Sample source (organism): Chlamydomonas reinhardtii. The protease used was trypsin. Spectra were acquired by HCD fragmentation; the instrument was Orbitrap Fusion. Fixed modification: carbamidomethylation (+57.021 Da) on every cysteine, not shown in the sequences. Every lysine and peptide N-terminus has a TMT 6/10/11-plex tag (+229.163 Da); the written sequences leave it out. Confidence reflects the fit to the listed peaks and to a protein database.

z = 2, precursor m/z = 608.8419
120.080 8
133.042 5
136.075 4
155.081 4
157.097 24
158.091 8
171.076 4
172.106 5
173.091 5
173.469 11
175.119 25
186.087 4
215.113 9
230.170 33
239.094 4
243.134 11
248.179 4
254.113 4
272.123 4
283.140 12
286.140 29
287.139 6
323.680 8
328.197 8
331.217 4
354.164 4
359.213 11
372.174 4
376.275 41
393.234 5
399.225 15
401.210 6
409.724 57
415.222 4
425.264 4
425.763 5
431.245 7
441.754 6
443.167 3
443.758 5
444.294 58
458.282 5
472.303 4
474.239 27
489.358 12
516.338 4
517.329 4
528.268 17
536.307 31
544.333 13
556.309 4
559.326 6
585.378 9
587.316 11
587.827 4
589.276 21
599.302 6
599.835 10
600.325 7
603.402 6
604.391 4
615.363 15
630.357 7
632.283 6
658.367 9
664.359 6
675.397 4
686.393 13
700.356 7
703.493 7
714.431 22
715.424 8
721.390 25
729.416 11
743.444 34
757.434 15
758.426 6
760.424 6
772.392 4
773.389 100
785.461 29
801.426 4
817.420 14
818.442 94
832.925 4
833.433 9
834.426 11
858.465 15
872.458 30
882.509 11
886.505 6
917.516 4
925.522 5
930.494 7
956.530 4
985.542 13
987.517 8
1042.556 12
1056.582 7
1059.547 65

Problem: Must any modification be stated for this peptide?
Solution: Negative.

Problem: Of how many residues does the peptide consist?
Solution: 9 residues.

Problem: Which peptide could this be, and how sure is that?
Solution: EDLADVLGR
Confidence: 99%

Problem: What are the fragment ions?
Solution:
| m/z | ion |
|---|---|
| 175.119 | y_1 +R |
| 444.294 | y_4 +VLG |
| 559.326 | y_5 +D |
| 630.357 | y_6 +A |
| 743.444 | y_7 +L |
| 858.465 | y_8 +D |
| 359.213 | b_1 +E |
| 474.239 | b_2 +D |
| 658.367 | b_4 +LA |
| 773.389 | b_5 +D |
| 872.458 | b_6 +V |
| 985.542 | b_7 +L |
| 1042.556 | b_8 +G |
| 158.091 | y_1-17 |
| 215.113 | y_2-17 |
| 328.197 | y_3-17 |
| 331.217 | a_1 |
| 599.835 | parent-18^2 |
| 600.325 | parent-17^2 |
| 286.140 | internal ADV |
| 399.225 | internal LADV |
| 230.170 | whole tag |